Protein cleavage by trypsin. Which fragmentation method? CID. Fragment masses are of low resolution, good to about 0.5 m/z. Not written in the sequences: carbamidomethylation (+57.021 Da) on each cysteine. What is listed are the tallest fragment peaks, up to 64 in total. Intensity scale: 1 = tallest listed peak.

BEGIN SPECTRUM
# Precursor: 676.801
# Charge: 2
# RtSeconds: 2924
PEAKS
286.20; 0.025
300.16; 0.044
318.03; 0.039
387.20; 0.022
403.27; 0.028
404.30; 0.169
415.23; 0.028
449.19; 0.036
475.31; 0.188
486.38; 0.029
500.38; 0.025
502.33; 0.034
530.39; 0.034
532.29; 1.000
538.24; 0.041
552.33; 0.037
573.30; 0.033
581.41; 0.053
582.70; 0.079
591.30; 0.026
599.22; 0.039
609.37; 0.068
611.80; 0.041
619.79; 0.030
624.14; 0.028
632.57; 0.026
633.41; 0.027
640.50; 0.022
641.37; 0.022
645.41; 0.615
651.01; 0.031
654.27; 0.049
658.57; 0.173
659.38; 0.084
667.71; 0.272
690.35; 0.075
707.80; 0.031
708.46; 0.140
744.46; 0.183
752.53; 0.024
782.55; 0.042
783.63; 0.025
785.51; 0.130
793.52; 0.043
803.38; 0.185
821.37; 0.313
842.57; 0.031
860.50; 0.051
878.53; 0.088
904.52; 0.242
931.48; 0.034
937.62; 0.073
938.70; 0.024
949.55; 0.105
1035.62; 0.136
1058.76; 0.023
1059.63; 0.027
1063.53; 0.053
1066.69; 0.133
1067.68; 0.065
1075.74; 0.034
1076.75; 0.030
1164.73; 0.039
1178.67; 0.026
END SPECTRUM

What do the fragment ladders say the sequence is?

Precursor: m/z 676.801; charge: 2+; neutral mass: 1351.587 Da.

y ions: C-terminus first, starting mass water plus a proton (19.018):
y(n) 404.30: +385.28 = a gap (residues unknown)
y(n) 475.31: +71.01 = A
y(n) 532.29: +56.98 = G
y(n) 645.41: +113.12 = L/I
y(n) 744.46: +99.05 = V
y(n) 904.52: +160.06 = C(+57.02)
y(n) 1035.62: +131.10 = M
y(n) 1164.73: +129.11 = E
Between the last y ion and the whole peptide (MH+): 187.86 = perhaps G + M, or S + T (order unknown)

Reading the b ions from the N-terminus, with a proton (1.007) as the start:
b(n) 449.19: +448.18 = a gap (residues unknown)
b(n) 609.37: +160.18 = C(+57.02)
b(n) 708.46: +99.09 = V
b(n) 821.37: +112.91 = L/I
b(n) 878.53: +57.16 = G
b(n) 949.55: +71.02 = A
b(n) 1063.53: +113.98 = N
b(n) 1178.67: +115.14 = D
Delta (MH+ - H2O - last b): 155.91 = R

From these steps alone: (187.86 Da)EMCVLGANDR. I and L are not distinguished.

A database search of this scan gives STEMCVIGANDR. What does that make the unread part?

ST accounts for the 187.86 gap (calc. 188.080).
The peptide's calculated mass is 1351.586 Da.

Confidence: 0.99
Fragment annotation: 300.16: b3-H2O, 387.20: y3-NH3, 404.30: y3, 449.19: b4, 475.31: y4, 532.29: y5, 591.30: b5-H2O, 609.37: b5, 633.41: y11^2, 645.41: y6, 667.71: precursor-H2O^2, 690.35: b6-H2O, 708.46: b6, 744.46: y7, 803.38: b7-H2O, 821.37: b7, 860.50: b8-H2O, 878.53: b8, 904.52: y8, 931.48: b9-H2O, 949.55: b9, 1035.62: y9, 1063.53: b10, 1164.73: y10, 1178.67: b11